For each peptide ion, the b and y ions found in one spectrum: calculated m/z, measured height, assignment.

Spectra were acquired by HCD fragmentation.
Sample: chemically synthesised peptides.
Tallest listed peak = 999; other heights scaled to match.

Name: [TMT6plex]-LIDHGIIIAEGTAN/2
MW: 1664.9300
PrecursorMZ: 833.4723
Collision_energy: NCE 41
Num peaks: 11
133.06 266 y1
204.10 200 y2
343.25 266 b1
456.34 200 b2
496.31 799 b7^2
552.85 67 b8^2
571.37 999 b3
708.42 200 b4
765.45 599 b5
878.53 333 b6
991.61 133 b7

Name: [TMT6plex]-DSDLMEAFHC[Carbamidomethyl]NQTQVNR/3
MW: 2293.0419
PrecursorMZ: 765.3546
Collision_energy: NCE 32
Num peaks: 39
175.12 260 y1
289.16 150 y2
345.20 100 b1
373.20 10 y6^2
388.23 120 y3
432.23 30 b2
510.24 30 y8^2
516.29 120 y4
547.26 509 b3
578.77 619 y9^2
617.34 260 y5
638.30 190 b9^2
652.30 100 y10^2
660.34 609 b4
687.82 110 y11^2
718.31 130 b10^2
745.40 220 y6
752.34 40 y12^2
775.33 80 b11^2
791.38 480 b5
817.86 30 y13^2
839.36 100 b12^2
859.44 579 y7
874.40 50 y14^2
889.89 40 b13^2
920.42 599 b6
931.92 10 y15^2
953.92 50 b14^2
975.43 40 y16^2
991.46 809 b7
1003.45 90 b15^2
1019.47 999 y8
1060.47 40 b16^2
1138.53 529 b8
1156.53 370 y9
1275.59 30 b9
1303.60 90 y10
1374.63 50 y11
1503.68 20 y12

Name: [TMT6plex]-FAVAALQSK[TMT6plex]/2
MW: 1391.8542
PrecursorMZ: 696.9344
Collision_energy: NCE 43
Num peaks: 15
376.28 270 y1
377.24 709 b1
448.28 999 b2
463.31 470 y2
547.34 619 b3
591.37 340 y3
618.38 659 b4
689.42 559 b5
704.45 210 y4
775.49 200 y5
802.50 190 b6
846.52 240 y6
930.56 80 b7
945.59 80 y7
1016.63 110 y8

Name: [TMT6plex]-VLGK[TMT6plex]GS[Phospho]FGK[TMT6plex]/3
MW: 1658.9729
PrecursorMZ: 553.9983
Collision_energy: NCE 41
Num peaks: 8
329.24 999 b1
376.28 430 y1
428.80 160 b4^2
433.30 380 y2
442.32 360 b2
457.32 130 b5^2
499.34 120 b3
580.37 320 y3

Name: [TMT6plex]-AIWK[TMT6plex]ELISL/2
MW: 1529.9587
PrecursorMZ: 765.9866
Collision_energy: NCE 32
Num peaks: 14
219.13 40 y2
301.21 170 b1
414.29 160 b2
479.32 70 b4^2
543.84 380 b5^2
600.37 849 b3
656.92 999 b7^2
700.44 300 b8^2
931.60 50 y6
957.63 10 b4
1086.67 20 b5
1117.68 80 y7
1199.76 20 b6
1230.77 60 y8

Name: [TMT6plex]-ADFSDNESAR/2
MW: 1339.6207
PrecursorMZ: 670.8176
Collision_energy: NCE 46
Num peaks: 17
175.12 949 y1
246.16 160 y2
301.21 240 b1
333.19 410 y3
416.23 999 b2
462.23 80 y4
563.30 320 b3
576.27 669 y5
650.33 190 b4
691.30 50 y6
765.36 719 b5
778.33 70 y7
879.40 220 b6
925.40 290 y8
1008.45 60 b7
1040.43 40 y9
1095.48 10 b8

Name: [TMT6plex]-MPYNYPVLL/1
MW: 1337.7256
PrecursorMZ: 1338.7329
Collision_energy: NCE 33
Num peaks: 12
245.19 60 y2
361.21 929 b1
441.31 170 y4
458.26 110 b2
604.37 50 y5
621.33 220 b3
735.37 999 b4
898.43 689 b5
978.53 60 y8
995.49 60 b6
1094.55 160 b7
1207.64 90 b8

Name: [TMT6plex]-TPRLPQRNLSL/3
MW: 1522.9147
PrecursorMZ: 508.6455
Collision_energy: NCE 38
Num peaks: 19
132.10 402 y1
219.13 500 y2
292.69 999 b3^2
331.22 583 b1
332.22 83 y3
349.23 166 b4^2
397.76 28 b5^2
414.24 139 y7^2
461.79 264 b6^2
539.84 55 b7^2
548.83 14 y9^2
584.37 14 b3
596.86 28 b8^2
597.36 250 y10^2
602.36 42 y5
653.40 28 b9^2
730.42 42 y6
827.47 333 y7
940.56 83 y8

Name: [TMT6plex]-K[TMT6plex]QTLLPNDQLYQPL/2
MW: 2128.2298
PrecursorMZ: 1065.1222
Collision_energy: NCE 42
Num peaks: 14
132.10 161 y1
229.15 967 y2
587.43 532 b1
627.40 113 b7^2
684.92 999 b8^2
715.49 403 b2
748.95 242 b9^2
805.49 32 b10^2
816.53 676 b3
929.62 934 b4
1042.70 693 b5
1253.80 32 b7
1368.83 113 b8
1496.88 32 b9

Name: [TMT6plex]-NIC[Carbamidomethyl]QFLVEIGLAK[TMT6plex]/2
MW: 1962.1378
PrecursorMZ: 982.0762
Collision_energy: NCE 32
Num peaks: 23
344.21 579 b1
376.28 769 y1
447.31 589 y2
457.30 659 b2
560.40 210 y3
617.33 310 b3
617.42 999 y4
730.50 589 y5
745.39 559 b4
859.55 849 y6
892.45 699 b5
958.61 599 y7
1005.54 839 b6
1071.70 450 y8
1104.61 759 b7
1218.77 360 y9
1233.65 749 b8
1346.73 599 b9
1403.76 230 b10
1506.86 400 y11
1516.84 160 b11
1587.88 180 b12
1619.94 100 y12

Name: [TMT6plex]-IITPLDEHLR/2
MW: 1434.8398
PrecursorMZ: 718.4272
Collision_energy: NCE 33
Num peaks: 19
175.12 380 y1
288.20 70 y2
343.25 859 b1
425.26 390 y3
440.24 20 y7^2
456.34 549 b2
554.30 999 y4
557.39 490 b3
574.83 250 b8^2
631.37 100 b9^2
669.33 50 y5
767.52 70 b5
879.47 430 y7
882.55 659 b6
980.52 350 y8
1011.59 370 b7
1093.60 619 y9
1148.65 70 b8
1261.74 100 b9

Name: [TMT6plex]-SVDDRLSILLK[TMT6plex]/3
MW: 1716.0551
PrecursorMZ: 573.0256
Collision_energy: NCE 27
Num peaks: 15
376.28 50 y1
401.72 50 b5^2
458.26 10 b6^2
489.36 40 y2
501.77 20 b7^2
531.30 380 b3
536.38 130 y7^2
558.32 20 b8^2
593.89 999 y8^2
602.44 50 y3
614.86 30 b9^2
646.32 40 b4
671.40 20 b10^2
802.56 10 y5
915.64 10 y6

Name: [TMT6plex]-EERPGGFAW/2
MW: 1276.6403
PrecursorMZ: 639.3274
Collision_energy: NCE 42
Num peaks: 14
205.10 844 y1
276.13 327 y2
359.21 448 b1
399.72 69 b5^2
428.23 155 b6^2
460.22 172 y8^2
501.76 190 b7^2
537.28 190 b8^2
634.30 551 y6
644.36 190 b3
790.40 517 y7
855.45 69 b6
919.44 999 y8
1002.52 103 b7